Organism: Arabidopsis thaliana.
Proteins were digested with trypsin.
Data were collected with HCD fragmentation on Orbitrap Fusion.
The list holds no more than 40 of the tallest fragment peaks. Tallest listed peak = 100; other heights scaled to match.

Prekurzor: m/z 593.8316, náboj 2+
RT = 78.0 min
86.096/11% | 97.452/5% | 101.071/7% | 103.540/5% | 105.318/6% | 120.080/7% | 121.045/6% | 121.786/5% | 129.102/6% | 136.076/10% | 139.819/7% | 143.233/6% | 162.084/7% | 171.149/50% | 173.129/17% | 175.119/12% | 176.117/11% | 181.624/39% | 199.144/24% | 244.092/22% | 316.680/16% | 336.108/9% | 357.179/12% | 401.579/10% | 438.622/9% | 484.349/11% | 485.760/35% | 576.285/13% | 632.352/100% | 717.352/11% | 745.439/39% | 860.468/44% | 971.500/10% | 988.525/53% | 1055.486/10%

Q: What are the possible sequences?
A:
* VVQDLPNVFR, probability 0.99

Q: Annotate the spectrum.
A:
immonium L/I: 86.096
immonium Q: 101.071
immonium F: 120.080
a2: 171.149
y1: 175.119
b2: 199.144
int. QD: 244.092
y5^2: 316.680
int. QDL: 357.179
y8-H2O^2: 485.760
y5: 632.352
y6: 745.439
y7: 860.468
y8-NH3: 971.500
y8: 988.525

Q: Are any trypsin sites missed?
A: It has none.

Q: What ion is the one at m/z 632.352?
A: m/z 632.352 = y5; the last 5 residues (PNVFR), charge 1+.

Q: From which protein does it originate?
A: Protein ACTIVITY OF BC1 COMPLEX KINASE 1, chloroplastic (ABC1K1, Q8RWG1), residues 659 to 668; it is shared, with other genes numbering 2.